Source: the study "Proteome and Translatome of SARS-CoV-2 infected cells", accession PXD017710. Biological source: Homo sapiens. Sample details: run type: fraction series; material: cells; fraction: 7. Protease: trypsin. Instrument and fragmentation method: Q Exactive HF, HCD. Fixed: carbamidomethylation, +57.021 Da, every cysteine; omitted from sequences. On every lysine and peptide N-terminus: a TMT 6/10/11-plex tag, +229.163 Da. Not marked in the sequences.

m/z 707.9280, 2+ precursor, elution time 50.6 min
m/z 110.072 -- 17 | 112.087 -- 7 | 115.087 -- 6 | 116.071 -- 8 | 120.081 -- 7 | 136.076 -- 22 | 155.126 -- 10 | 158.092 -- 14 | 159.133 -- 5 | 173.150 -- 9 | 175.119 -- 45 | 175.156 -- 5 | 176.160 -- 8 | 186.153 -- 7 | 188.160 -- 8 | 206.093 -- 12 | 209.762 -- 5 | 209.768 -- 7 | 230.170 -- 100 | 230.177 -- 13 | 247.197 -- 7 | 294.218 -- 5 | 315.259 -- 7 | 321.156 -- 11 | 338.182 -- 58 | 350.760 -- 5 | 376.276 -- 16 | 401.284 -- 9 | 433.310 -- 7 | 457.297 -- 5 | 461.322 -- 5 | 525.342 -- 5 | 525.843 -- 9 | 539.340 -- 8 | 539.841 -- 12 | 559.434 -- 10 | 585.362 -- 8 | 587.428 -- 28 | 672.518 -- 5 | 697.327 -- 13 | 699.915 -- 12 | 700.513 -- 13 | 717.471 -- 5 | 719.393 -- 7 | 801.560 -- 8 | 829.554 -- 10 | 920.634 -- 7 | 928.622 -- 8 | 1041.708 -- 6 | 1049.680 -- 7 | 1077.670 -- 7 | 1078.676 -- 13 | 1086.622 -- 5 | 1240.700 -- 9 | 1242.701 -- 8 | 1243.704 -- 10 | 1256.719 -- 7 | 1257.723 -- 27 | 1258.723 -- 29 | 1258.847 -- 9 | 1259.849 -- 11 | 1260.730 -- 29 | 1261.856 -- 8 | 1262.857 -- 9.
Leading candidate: KLTFEYR
Est. probability: 98%
PTMs: only the fixed ones; Molecular formula: C61[13C]8H109N13[15N]2O16; Calculated mass: 1413.8386 Da; Mass error: +2.0 ppm; Backbone bonds with an ion: 5 of 6; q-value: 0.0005; From protein: Serine/threonine-protein phosphatase 2A activator (PTPA, Q15257); Position in protein: 63-69; Stretches of unproven order: F4-E5
Assignments:
m/z 110.072 -- 17 [unassigned] | 112.087 -- 7 [imm. R-NH3] | 115.087 -- 6 [unassigned] | 116.071 -- 8 [unassigned] | 120.081 -- 7 [imm. F] | 136.076 -- 22 [imm. Y] | 155.126 -- 10 [unassigned] | 158.092 -- 14 [y1-NH3] | 159.133 -- 5 [unassigned] | 173.150 -- 9 [unassigned] | 175.119 -- 45 [y1] | 175.156 -- 5 [unassigned] | 176.160 -- 8 [unassigned] | 186.153 -- 7 [unassigned] | 188.160 -- 8 [unassigned] | 206.093 -- 12 [unassigned] | 209.762 -- 5 [unassigned] | 209.768 -- 7 [unassigned] | 230.170 -- 100 [tag ion] | 230.177 -- 13 [unassigned] | 247.197 -- 7 [unassigned] | 294.218 -- 5 [unassigned] | 315.259 -- 7 [unassigned] | 321.156 -- 11 [y2-NH3] | 338.182 -- 58 [y2] | 350.760 -- 5 [unassigned] | 376.276 -- 16 [unassigned] | 401.284 -- 9 [unassigned] | 433.310 -- 7 [unassigned] | 457.297 -- 5 [unassigned] | 461.322 -- 5 [unassigned] | 525.342 -- 5 [unassigned] | 525.843 -- 9 [unassigned] | 539.340 -- 8 [b5(2+)] | 539.841 -- 12 [unassigned] | 559.434 -- 10 [a1] | 585.362 -- 8 [unassigned] | 587.428 -- 28 [b1] | 672.518 -- 5 [a2] | 697.327 -- 13 [y5-H2O] | 699.915 -- 12 [unassigned] | 700.513 -- 13 [b2] | 717.471 -- 5 [unassigned] | 719.393 -- 7 [unassigned] | 801.560 -- 8 [b3] | 829.554 -- 10 [unassigned] | 920.634 -- 7 [unassigned] | 928.622 -- 8 [unassigned] | 1041.708 -- 6 [unassigned] | 1049.680 -- 7 [a5] | 1077.670 -- 7 [b5] | 1078.676 -- 13 [unassigned] | 1086.622 -- 5 [unassigned] | 1240.700 -- 9 [unassigned] | 1242.701 -- 8 [unassigned] | 1243.704 -- 10 [unassigned] | 1256.719 -- 7 [unassigned] | 1257.723 -- 27 [unassigned] | 1258.723 -- 29 [unassigned] | 1258.847 -- 9 [unassigned] | 1259.849 -- 11 [unassigned] | 1260.730 -- 29 [unassigned] | 1261.856 -- 8 [unassigned] | 1262.857 -- 9 [unassigned].